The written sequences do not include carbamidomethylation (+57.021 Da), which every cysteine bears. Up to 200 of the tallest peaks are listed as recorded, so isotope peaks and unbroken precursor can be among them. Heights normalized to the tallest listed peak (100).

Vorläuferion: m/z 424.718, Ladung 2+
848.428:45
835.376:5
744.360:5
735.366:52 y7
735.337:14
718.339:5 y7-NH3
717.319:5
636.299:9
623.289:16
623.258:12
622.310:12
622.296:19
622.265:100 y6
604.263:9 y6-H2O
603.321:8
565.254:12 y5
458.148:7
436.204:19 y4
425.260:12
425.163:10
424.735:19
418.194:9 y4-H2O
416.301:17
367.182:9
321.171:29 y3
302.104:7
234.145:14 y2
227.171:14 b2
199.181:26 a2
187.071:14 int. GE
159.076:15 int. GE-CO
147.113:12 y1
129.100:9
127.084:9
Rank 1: ILGEDSSK, probability 99%
Mods: none | Monoisotopic mass: 847.4287 Da | Share of listed intensity explained: 57% | Measured neutral mass: 847.421 Da

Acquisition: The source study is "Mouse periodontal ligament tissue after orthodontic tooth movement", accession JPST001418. In terms of species, the sample is from Mus musculus. Sample conditions: strain: C57BL/6J; material: periodontal ligament, mesial side (compression); treatment: orthodontic tooth movement (Ni-Ti coil spring, 25 gf); time: 14 days. For digestion, trypsin was used. MS/MS acquired on TripleTOF 5600.